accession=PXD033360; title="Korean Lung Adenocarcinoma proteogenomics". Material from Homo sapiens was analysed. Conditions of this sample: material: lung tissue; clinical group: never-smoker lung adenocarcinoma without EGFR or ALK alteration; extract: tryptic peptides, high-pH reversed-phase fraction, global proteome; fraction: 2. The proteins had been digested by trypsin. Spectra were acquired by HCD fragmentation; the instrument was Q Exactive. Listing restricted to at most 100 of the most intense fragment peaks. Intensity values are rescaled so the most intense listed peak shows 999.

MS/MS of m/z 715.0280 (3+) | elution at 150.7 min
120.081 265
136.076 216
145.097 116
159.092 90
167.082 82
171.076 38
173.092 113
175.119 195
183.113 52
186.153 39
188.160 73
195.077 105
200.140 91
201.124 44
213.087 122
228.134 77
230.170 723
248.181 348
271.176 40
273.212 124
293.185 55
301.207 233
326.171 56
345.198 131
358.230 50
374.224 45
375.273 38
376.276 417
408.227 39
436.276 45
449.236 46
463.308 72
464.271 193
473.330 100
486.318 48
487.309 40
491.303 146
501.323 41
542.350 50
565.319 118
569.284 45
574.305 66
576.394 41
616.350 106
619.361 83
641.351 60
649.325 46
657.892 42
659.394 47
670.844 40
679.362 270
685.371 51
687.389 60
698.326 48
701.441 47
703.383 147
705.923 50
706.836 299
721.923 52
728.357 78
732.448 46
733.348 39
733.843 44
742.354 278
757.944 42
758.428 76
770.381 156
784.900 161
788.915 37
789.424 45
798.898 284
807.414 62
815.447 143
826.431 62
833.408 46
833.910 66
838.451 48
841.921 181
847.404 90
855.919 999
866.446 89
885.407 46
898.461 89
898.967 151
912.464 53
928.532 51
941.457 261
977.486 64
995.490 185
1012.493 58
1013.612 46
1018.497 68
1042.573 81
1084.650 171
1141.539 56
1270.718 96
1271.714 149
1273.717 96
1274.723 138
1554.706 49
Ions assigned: 120.08 is imm. F; 136.08 is imm. Y; 173.09 is y2-H2O; 230.17 is cleaved tag; 273.21 is a1; 301.21 is b1; 436.28 is a2; 464.27 is b2; 565.32 is b3; 649.33 is b9 2+; 679.36 is b4; 698.33 is b10-NH3 2+; 706.84 is b10 2+; 733.35 is b11-H2O 2+; 733.84 is b11-NH3 2+; 742.35 is b11 2+; 798.90 is b12 2+; 826.43 is b5; 847.40 is b13-NH3 2+; 855.92 is b13 2+; 912.46 is b14 2+; 941.46 is b6; 1012.49 is b7; 1018.50 is b16-H2O 2+; 1141.54 is b8
Best hit: (+229.16)-AYTNFDAERDALNIETA, 0.90
Modified residues: a TMT 6/10/11-plex tag on the N-terminus
Calculated mass: 2142.0432 Da
Intensity explained: 43%
Specificity: one end was not made by the enzyme